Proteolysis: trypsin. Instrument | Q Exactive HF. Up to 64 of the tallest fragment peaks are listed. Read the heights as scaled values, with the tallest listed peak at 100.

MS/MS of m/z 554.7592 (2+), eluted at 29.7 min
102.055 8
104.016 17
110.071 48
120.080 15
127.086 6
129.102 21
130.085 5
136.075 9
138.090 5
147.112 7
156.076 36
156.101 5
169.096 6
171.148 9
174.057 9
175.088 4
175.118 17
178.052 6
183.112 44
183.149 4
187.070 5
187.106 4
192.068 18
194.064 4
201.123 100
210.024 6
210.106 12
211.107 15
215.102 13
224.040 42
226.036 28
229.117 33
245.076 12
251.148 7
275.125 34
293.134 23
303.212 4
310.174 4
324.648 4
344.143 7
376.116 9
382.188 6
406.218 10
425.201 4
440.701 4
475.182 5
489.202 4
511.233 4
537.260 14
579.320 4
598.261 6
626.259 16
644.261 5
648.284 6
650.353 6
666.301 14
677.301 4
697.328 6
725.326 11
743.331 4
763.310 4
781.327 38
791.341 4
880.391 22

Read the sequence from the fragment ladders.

The precursor at m/z 554.7592, charge 2+, has a neutral mass of 1107.504 Da.

The y series goes from the C-terminus, and its starting value is water plus a proton (19.018):
y1 156.076: +137.058 = H
y2 293.134: +137.058 = H
y3 406.218: +113.084 = L/I
y4 537.260: +131.042 = M
y5 666.301: +129.041 = E
y6 781.327: +115.026 = D
y7 880.391: +99.064 = V
Remaining mass between the last y ion and MH+: 228.12 = a gap that could be D + L/I, or E + V

These singly charged ions give only part of the sequence: {228.12}VDEMLHH. Each L may be isoleucine.

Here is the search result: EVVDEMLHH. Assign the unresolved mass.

- EV: calculated 228.111, observed 228.12
Peptide mass: 1107.502 Da (calculated).

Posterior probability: 99%
Fragment annotation: 201.123 a2, 110.071 immonium H, 781.327 y6, 156.076 y1, 275.125 y2-H2O, 229.117 b2, 293.134 y2, 880.391 y7, 211.107 b2-H2O, 666.301 y5, 537.260 y4, 215.102 VD internal, 245.076 DE internal, 406.218 y3, 376.116 DEM internal, 102.055 a1, 251.148 LH internal, 344.143 VDE internal, 382.188 MLH internal, 648.284 y5-H2O, 475.182 VDEM internal, 763.310 y6-H2O, 440.701 y7 2+, 324.648 y5-H2O 2+, 187.106 VD-CO internal, 425.201 b4-H2O, 310.174 b3-H2O, 511.233 EMLH internal, 489.202 DEML internal